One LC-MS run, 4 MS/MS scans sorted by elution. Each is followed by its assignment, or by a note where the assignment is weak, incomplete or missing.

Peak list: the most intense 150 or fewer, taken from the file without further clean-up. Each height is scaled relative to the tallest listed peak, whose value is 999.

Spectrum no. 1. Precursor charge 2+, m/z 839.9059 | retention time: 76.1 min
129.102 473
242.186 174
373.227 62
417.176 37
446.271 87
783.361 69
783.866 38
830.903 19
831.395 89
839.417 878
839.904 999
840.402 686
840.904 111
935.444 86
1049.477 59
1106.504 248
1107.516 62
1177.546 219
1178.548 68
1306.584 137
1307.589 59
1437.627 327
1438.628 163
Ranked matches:
1) LKMEAGNGSTEDLTGR: confident, 99%
Fragment matches: p 2+ at 839.904; p 2+ M+1 at 840.402; y14 at 1437.627; y11 at 1106.504; y12 at 1177.546; b2 at 242.186; y14 M+1 at 1438.628; y13 at 1306.584; p 2+ M+2 at 840.904; p-NH3 2+ at 831.395; y4 at 446.271; y9 at 935.444; y15 2+ at 783.361; y12 M+1 at 1178.548; y11 M+1 at 1107.516; b3 at 373.227; y10 at 1049.477; y13 M+1 at 1307.589; y15 2+ M+1 at 783.866; p-H2O 2+ at 830.903

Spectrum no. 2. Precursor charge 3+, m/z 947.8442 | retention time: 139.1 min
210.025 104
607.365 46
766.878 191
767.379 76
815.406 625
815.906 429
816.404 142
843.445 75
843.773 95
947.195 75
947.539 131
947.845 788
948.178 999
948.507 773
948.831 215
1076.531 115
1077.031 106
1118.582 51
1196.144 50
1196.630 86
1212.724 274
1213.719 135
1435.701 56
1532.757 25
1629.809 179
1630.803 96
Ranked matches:
1) VTIHGVGLHGLKPPPGPLYVGNSGTSMR: unlikely, 30%
2) VTIHGVGLHGLKPPPGPIYVGNSGTSMR: unlikely, 30%
I/L variants: identical fragment masses.
Fragment matches for the first candidate: p 3+ M+1 at 948.178; p 3+ at 947.845; p 3+ M+2 at 948.507; y16 2+ at 815.406; y16 2+ M+1 at 815.906; b12 at 1212.724; y15 2+ at 766.878; y16 at 1629.809; y16 2+ M+2 at 816.404; b12 M+1 at 1213.719; y16 M+1 at 1630.803; y25 3+ M+1 at 843.773; y15 2+ M+1 at 767.379; y25 3+ at 843.445; y14 at 1435.701; y24 2+ at 1196.144; b6 at 607.365; y15 at 1532.757

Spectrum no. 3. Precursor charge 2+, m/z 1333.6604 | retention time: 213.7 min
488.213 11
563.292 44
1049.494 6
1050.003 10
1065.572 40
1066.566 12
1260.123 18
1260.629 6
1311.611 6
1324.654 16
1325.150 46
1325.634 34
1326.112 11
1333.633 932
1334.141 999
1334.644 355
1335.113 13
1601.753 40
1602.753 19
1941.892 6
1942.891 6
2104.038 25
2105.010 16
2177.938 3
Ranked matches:
1) NLVLERPSTSEEMDFLLEPGSRF: possible, 60%
Fragment matches: p-NH3 2+ at 1325.150; y5 at 563.292; b14 at 1601.753; y9 at 1065.572; b18 at 2104.038; b14 M+1 at 1602.753; p-H2O 2+ at 1324.654; y18 2+ M+1 at 1050.003; y17 at 1941.892; y17 M+1 at 1942.891; y18 2+ at 1049.494

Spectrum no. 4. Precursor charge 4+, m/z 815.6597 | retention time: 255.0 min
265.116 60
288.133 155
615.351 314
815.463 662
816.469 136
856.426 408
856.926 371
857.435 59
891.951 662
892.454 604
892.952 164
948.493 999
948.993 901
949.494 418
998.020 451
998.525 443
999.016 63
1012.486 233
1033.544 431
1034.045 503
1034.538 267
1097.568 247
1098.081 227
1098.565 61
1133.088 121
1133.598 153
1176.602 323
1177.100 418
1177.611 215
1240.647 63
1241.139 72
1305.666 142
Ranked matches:
1) SIYTWEQSAQAVLASANWLKHEMPAAAASK: probable, 90%
Fragment matches: y18 2+ at 948.493; y18 2+ M+1 at 948.993; y17 2+ at 891.951; y17 2+ M+1 at 892.454; y20 2+ M+1 at 1034.045; y19 2+ at 998.020; y19 2+ M+1 at 998.525; y20 2+ at 1033.544; y23 2+ M+1 at 1177.100; y18 2+ M+2 at 949.494; y16 2+ at 856.426; y16 2+ M+1 at 856.926; y23 2+ at 1176.602; y7 at 615.351; y20 2+ M+2 at 1034.538; y21 2+ at 1097.568; y10 at 1012.486; y23 2+ M+2 at 1177.611; y17 2+ M+2 at 892.952; int(TW) at 288.133; y22 2+ M+1 at 1133.598; y22 2+ at 1133.088; y24 2+ M+1 at 1241.139; y24 2+ at 1240.647; int(YT) at 265.116; y16 2+ M+2 at 857.435

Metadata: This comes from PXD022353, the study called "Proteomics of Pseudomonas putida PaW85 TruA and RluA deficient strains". The sample is from Pseudomonas putida KT2440. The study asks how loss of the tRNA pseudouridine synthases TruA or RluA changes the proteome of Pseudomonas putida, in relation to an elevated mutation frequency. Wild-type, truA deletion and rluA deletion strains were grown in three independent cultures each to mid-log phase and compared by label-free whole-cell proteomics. Experimental condition: strain: PaW85 (KT2440 isogenic); material: whole cells; genotype: wild type; medium: M9 glucose + casamino acids; time: mid-log phase. enzyme=trypsin. Analysis was carried out on LTQ Orbitrap XL.